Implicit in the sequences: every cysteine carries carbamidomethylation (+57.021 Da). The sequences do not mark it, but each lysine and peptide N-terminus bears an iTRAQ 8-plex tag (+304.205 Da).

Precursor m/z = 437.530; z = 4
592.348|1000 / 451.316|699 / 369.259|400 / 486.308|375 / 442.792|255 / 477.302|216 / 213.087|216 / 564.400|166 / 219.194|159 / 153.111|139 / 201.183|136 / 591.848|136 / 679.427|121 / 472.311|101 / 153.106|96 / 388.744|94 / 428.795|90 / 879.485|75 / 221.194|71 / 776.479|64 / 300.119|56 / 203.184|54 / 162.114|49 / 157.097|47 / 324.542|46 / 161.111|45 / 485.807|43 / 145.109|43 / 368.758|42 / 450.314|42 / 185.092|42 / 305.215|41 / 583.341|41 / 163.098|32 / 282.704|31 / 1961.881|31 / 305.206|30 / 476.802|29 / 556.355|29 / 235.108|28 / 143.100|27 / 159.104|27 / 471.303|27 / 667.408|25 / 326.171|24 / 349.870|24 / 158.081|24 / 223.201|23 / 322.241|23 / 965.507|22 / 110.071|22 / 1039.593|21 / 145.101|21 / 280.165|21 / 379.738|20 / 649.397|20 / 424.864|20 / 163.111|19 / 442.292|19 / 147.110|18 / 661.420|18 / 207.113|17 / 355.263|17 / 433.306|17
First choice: FKSPDIK (45%); alternatively FKSDPIK (30%)
These differ by one swap of neighbours.
Measured neutral mass: 1746.091 Da
Matched peaks (first sequence):
- y1 +K, 451.316
- y2 +I, 564.400
- y2++, 282.704
- y3 +D, 679.427
- y4 +P, 776.479
- y4++, 388.744
- b2++ +FK, 442.792
- b3++ +S, 486.308
- b5++ +PD, 592.348
- y1-H2O, 433.306
- y3-H2O, 661.420
- y4-H2O++, 379.738
- b3-H2O++, 477.302
- b5-H2O++, 583.341
- int SP-CO, 157.097
- int SP, 185.092
- int PD, 213.087
- int SPD, 300.119
- int PDI, 326.171
- intact tag, 305.215

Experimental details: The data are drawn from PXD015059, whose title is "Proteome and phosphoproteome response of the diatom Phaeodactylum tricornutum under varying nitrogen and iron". Sample origin: Phaeodactylum tricornutum. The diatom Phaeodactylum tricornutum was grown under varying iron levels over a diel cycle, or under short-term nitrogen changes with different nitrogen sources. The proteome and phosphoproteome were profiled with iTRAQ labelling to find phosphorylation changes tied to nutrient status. Sample conditions: material: cells; fraction: fraction 1. Instrument of acquisition: LTQ Orbitrap Velos.